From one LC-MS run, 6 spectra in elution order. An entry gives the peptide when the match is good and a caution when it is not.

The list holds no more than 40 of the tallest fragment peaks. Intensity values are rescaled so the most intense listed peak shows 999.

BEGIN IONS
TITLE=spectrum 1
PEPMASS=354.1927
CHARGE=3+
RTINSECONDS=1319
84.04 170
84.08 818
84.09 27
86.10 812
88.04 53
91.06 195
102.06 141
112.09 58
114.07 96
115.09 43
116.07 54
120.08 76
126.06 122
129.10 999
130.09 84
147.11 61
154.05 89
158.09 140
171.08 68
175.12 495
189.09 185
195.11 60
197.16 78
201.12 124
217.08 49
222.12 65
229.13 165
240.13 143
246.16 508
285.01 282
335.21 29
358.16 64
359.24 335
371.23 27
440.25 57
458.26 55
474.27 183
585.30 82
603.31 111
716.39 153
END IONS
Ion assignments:
m/z 84.08: imm(K-NH3)
m/z 86.10: imm(L/I)
m/z 246.16: y2
m/z 175.12: y1
m/z 359.24: y3
m/z 189.09: a2
m/z 474.27: y4
m/z 84.04: imm(E-H2O)
m/z 229.13: y2-NH3
m/z 716.39: y6
m/z 102.06: imm(E)
m/z 158.09: y1-NH3
m/z 603.31: y5
m/z 585.30: y5-H2O
m/z 358.16: LED internal
m/z 112.09: imm(R-NH3)
m/z 440.25: b4-H2O
m/z 458.26: b4
m/z 88.04: imm(D)
m/z 217.08: b2
m/z 371.23: EKL internal
Best hit: SEKLEDIAR
Confidence: very strong
Runners-up: none

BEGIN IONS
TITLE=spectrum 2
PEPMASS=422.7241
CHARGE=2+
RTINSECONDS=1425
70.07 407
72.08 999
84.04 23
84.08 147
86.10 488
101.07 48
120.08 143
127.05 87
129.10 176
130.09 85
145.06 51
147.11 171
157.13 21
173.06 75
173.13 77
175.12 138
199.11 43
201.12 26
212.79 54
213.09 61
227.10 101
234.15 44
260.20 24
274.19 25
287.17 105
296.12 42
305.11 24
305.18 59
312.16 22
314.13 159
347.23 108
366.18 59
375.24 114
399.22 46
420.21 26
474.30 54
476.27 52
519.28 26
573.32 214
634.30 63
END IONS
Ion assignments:
m/z 72.08: imm(V)
m/z 86.10: imm(L/I)
m/z 70.07: imm(P)
m/z 573.32: y5
m/z 129.10: y1-H2O
m/z 147.11: y1
m/z 314.13: PES internal
m/z 84.08: imm(K-NH3)
m/z 347.23: y3
m/z 287.17: y5^2+
m/z 227.10: PE internal
m/z 130.09: y1-NH3
m/z 173.13: SL-CO internal
m/z 173.06: b2
m/z 476.27: y4
m/z 145.06: a2
m/z 199.11: PE-CO internal
m/z 296.12: PES-H2O internal
m/z 201.12: SL internal
m/z 260.20: y2
m/z 84.04: imm(E-H2O)
m/z 312.16: DVP internal
Best hit: GDVPESLK
Confidence: very strong
Runners-up: none

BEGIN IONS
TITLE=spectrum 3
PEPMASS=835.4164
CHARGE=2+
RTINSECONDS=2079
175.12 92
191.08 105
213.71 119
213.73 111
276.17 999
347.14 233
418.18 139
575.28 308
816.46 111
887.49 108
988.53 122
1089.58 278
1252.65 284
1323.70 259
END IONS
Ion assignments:
m/z 276.17: y2
m/z 575.28: y5
m/z 1252.65: y11
m/z 1089.58: y10
m/z 1323.70: y12
m/z 347.14: b3
m/z 418.18: b4
m/z 988.53: y9
m/z 816.46: y7
m/z 887.49: y8
m/z 191.08: a2
m/z 175.12: y1
Best hit: SMQAYTTAIKPSDTR
Confidence: very strong
Runners-up: none

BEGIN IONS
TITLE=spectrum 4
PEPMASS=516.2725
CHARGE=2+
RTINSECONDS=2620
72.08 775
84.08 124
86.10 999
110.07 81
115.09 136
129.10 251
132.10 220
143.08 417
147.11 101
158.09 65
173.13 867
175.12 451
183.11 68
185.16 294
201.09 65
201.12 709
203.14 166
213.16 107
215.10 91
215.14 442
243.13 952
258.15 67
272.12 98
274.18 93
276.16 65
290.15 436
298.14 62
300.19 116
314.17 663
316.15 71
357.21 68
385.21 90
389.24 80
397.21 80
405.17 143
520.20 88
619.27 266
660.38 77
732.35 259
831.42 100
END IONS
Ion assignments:
m/z 86.10: imm(L/I)
m/z 173.13: a2
m/z 72.08: imm(V)
m/z 201.12: b2
m/z 175.12: y1
m/z 290.15: y2
m/z 185.16: LV-CO internal
m/z 619.27: y5
m/z 732.35: y6
m/z 405.17: y3
m/z 300.19: b3
m/z 213.16: LV internal
m/z 831.42: y7
m/z 215.10: VD internal
m/z 520.20: y4
m/z 183.11: b2-H2O
m/z 158.09: y1-NH3
Best hit: SLVIVDDDR
Confidence: very strong
Runners-up: none

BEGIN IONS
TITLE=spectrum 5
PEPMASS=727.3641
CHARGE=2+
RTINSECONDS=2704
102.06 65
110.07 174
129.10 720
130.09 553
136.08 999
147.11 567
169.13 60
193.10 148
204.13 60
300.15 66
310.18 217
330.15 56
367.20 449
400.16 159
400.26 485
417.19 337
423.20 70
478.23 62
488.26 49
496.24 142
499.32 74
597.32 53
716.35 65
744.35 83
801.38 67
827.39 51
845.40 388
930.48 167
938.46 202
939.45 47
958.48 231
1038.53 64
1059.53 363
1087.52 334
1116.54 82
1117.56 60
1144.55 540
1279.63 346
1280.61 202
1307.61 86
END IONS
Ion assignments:
m/z 136.08: imm(Y)
m/z 129.10: y1-H2O
m/z 147.11: y1
m/z 130.09: y1-NH3
m/z 1144.55: b10
m/z 367.20: y3
m/z 845.40: b7
m/z 1059.53: a9
m/z 417.19: b3
m/z 1087.52: b9
m/z 958.48: b8
m/z 310.18: y2
m/z 938.46: y8
m/z 930.48: a8
m/z 400.16: b3-NH3
m/z 496.24: y4
m/z 1307.61: b11
m/z 744.35: b6
m/z 423.20: b7^2+
m/z 300.15: LEG internal
m/z 102.06: imm(E)
m/z 716.35: a6
m/z 478.23: y4-H2O
m/z 330.15: PMT internal
m/z 597.32: y10^2+
m/z 827.39: b7-H2O
Best hit: MERVPMTLEGYK
Confidence: weak
Runners-up: MERVPMTIEGYK - weak

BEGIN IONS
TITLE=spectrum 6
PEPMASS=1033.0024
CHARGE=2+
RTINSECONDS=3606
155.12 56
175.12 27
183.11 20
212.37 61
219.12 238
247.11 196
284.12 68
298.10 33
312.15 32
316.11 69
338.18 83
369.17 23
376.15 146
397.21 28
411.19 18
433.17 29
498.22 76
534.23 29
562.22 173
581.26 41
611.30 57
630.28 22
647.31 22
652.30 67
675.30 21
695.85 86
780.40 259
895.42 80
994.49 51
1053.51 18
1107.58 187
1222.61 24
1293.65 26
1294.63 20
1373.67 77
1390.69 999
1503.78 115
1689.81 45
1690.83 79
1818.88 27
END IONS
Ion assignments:
m/z 1390.69: y12
m/z 780.40: y6
m/z 219.12: a2
m/z 247.11: b2
m/z 1107.58: y9
m/z 562.22: b5
m/z 376.15: b3
m/z 1503.78: y13
m/z 695.85: y12^2+
m/z 338.18: y2
m/z 895.42: y7
m/z 1373.67: y12-NH3
m/z 498.22: b5-CH4SO
m/z 316.11: EGE internal
m/z 284.12: PAD internal
m/z 652.30: y5
m/z 611.30: b6-CH4SO
m/z 994.49: y8
m/z 581.26: y4
m/z 298.10: EGE-H2O internal
m/z 312.15: b3-CH4SO
m/z 433.17: b4
m/z 397.21: GEIP internal
m/z 1818.88: y16
m/z 175.12: y1
m/z 1293.65: y11
m/z 1222.61: y10
m/z 369.17: b4-CH4SO
m/z 647.31: a6
m/z 675.30: b6
m/z 183.11: b2-CH4SO
Best hit: M(ox)VEGEIPADLVDKANEYR
Confidence: very strong
Runners-up: none

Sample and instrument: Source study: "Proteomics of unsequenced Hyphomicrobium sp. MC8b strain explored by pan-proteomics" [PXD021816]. Sample: Hyphomicrobium sp. MC8b. Digestion protease: trypsin. Analysis was carried out on Q Exactive HF.